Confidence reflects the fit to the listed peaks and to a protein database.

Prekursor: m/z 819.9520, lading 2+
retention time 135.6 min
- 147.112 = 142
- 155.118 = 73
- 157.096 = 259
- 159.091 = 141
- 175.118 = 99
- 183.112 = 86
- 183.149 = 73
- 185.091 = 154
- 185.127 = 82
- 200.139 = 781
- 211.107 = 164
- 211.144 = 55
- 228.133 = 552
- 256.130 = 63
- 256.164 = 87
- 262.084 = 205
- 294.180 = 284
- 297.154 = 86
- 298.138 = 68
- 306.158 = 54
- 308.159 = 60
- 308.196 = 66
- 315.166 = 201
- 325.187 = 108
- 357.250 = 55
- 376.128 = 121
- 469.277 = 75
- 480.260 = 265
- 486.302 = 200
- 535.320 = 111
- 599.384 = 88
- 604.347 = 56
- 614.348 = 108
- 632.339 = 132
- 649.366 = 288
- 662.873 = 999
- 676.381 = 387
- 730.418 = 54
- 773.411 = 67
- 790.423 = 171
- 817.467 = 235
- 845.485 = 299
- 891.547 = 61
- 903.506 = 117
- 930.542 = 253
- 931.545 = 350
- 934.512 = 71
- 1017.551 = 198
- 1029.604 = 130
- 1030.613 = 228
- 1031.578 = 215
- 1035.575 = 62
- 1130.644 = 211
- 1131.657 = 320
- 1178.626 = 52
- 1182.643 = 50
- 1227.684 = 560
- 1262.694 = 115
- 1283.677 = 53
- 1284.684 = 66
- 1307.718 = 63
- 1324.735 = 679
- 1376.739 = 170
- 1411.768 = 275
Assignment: NISPPLNLNPVWFK, 99%
Chemical formula: C79H119N19O19
Calculated monoisotopic mass: 1637.8930 Da
Error: -2.1 ppm
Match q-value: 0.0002
Protein's organism: Homo sapiens
Precursor neutral mass: 1637.889 Da
Specificity: one end was not made by the enzyme
Residues the ladder does not order: N1-I2, P5-L6, P10-V11
Assigned peaks:
147.112: y1
157.096: int SP-CO
159.091: immonium W
183.149: int PL-CO
185.091: int SP
200.139: a2
211.107: b2-NH3
211.144: int PL
228.133: b2
294.180: y2
297.154: b3-H2O
298.138: b3-NH3
308.196: int PPL
315.166: b3
325.187: int PLN
480.260: y3
535.320: int PPLNL
604.347: b6-H2O
614.348: y10²⁺
649.366: int PPLNLN
662.873: y11²⁺
676.381: y5
790.423: y6
903.506: y7
1017.551: y8
1227.684: y10
1307.718: y11-NH3
1324.735: y11
1411.768: y12

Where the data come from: The sample under study is from Homo sapiens. Sample conditions: material: retinal pigment epithelium, organelle-enriched fraction; clinical group: early AMD (Minnesota Grading System stage 2). Enzyme: trypsin. Instrument of acquisition: Orbitrap Fusion Lumos.